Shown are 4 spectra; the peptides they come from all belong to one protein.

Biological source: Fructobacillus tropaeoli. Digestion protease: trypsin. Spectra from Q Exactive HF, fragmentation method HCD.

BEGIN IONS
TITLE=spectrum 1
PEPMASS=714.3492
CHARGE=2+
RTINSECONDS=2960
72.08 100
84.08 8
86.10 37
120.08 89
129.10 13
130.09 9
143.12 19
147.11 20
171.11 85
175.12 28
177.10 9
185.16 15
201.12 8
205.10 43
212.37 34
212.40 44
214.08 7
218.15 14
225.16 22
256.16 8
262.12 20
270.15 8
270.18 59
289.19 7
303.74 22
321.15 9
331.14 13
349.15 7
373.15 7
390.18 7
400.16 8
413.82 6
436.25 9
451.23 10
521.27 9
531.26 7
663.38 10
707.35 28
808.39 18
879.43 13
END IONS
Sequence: FGGSSLATGAQFER
Probability: 99%
Marked peaks: y1 175.12, y3 451.23, y6 707.35, y7 808.39, y8 879.43, b2 205.10, b3 262.12, b4 349.15, b4-H2O 331.14, b6-H2O 531.26, a2 177.10, a4 321.15, L/I immonium 86.10, F immonium 120.08
Probably mixed in: VAVIGSTHAGVFAAK, 2+, precursor 714.40. Ions: y1 147.11, b2 171.11, y2 218.15, b3 270.18, y3 289.19, y4 436.25, y7 663.38

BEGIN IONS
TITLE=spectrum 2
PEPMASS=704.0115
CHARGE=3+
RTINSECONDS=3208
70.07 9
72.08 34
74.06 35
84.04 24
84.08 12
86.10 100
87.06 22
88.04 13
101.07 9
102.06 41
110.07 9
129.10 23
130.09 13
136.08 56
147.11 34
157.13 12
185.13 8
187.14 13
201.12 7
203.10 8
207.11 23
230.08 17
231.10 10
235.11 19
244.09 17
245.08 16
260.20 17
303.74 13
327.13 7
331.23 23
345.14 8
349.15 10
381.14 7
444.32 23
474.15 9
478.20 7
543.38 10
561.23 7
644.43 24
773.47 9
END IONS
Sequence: YANETINDEDATETVLALK
Probability: 99%
Marked peaks: y1 147.11, y1++ 74.06, y2 260.20, y3 331.23, y4 444.32, y5 543.38, y6 644.43, y7 773.47, b2 235.11, b3 349.15, b4 478.20, y1-H2O 129.10, y1-NH3 130.09, b5-H2O 561.23, a2 207.11, int LA-CO 157.13, int LA 185.13, int TV 201.12, int ET-CO 203.10, int ND 230.08, int ET 231.10, int NE 244.09, int DE 245.08, int NET-H2O 327.13, int NET 345.14, int NDED 474.15, V immonium 72.08, E-H2O immonium 84.04, K-NH3 immonium 84.08, L/I immonium 86.10, N immonium 87.06, D immonium 88.04, E immonium 102.06, Y immonium 136.08

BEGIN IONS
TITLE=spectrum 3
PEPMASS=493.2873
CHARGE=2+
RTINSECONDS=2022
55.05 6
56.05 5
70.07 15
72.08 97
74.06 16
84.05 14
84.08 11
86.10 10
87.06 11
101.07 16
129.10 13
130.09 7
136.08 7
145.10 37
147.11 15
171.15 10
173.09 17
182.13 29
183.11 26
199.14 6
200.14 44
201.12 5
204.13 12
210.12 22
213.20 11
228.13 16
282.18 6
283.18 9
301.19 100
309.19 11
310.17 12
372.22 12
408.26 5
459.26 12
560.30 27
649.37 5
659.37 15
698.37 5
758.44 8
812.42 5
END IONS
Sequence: QVVVTSAPGK
Probability: 99%
Marked peaks: y1 147.11, y2 204.13, y3 301.19, y4 372.22, y5 459.26, y6 560.30, y7 659.37, y8 758.44, b2 228.13, y1-H2O 129.10, y1-NH3 130.09, y3-H2O 283.18, b2-H2O 210.12, b3-H2O 309.19, b3-NH3 310.17, b4-H2O 408.26, a1 101.07, a2 200.14, int VV-CO 171.15, int VT-H2O 183.11, int VV 199.14, int VT 201.12, P immonium 70.07, V immonium 72.08, T immonium 74.06, Q-NH3 immonium 84.05, K-NH3 immonium 84.08

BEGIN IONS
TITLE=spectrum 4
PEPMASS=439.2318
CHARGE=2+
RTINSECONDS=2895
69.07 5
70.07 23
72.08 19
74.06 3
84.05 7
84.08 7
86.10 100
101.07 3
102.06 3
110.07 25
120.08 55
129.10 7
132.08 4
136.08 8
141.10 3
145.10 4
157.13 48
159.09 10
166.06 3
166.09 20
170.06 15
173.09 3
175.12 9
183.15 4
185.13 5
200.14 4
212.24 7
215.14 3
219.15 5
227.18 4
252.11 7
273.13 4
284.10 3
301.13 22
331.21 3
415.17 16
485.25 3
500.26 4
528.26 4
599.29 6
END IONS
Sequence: AIYHNIF
Probability: 90%
Marked peaks: y1 166.09, b2 185.13, b4 485.25, b5 599.29, a2 157.13, int HN 252.11, int YH-CO 273.13, int YH 301.13, int YHN 415.17, int IYHN 528.26, L/I immonium 86.10, H immonium 110.07, F immonium 120.08, Y immonium 136.08

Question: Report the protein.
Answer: Aspartokinase (FTRO_0021060, A0A3F3HD24).

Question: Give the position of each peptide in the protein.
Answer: FGGSSLATGAQFER (6-19), QVVVTSAPGK (31-40), YANETINDEDATETVLALK (55-73), AIYHNIF (443-449).

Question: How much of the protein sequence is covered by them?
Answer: 50 of 449 residues (11%).